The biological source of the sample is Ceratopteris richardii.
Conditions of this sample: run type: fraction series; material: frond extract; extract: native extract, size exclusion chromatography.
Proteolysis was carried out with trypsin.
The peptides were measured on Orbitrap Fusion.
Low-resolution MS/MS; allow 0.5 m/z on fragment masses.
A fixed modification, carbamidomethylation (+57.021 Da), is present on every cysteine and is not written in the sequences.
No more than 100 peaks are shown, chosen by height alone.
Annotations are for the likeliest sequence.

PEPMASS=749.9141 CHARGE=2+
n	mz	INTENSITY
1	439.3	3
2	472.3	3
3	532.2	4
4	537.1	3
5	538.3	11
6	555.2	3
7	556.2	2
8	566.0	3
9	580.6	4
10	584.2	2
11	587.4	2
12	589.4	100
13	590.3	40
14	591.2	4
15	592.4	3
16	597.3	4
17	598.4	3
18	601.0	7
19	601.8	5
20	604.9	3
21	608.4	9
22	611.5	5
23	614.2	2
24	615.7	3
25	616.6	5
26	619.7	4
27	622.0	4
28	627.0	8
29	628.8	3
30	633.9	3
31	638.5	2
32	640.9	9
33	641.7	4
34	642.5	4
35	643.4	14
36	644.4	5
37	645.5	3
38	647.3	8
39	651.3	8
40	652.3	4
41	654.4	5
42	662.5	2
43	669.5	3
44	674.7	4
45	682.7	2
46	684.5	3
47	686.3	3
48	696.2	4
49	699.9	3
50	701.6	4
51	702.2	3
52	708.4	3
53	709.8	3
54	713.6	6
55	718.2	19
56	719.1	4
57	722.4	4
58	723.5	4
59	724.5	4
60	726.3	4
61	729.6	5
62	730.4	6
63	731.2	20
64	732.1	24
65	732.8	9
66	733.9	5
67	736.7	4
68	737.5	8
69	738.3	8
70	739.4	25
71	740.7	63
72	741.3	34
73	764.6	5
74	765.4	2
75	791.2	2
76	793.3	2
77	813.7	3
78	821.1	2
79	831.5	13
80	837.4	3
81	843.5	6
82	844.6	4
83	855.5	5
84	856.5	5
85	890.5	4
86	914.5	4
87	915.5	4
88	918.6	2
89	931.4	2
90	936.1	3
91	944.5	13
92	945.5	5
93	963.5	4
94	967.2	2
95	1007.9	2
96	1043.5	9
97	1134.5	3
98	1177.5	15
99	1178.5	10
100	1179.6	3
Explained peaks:
532.2	y5
647.3	y6 +D
718.2	y7 +A
831.5	y8 +L
944.5	y9 +I
1043.5	y10 +V
555.2	b5
439.3	b4-17
538.3	b5-17
651.3	b6-17
1134.5	b11-18
740.7	p-18^2+
652.3	b6-17 M+1
719.1	y7 M+1
945.5	y9 M+1
First choice: QQAQVILADGQLSK, 0.99
Mods: none | Formula: C64H111N19O22 | Bond coverage: 6 of 13 | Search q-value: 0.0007 | Source protein: Uncharacterized protein (KP509_02G017700, A0A8T2V3P0) | Position in protein: 776-789 | Residues the ladder does not order: Q1-Q4, G10-K14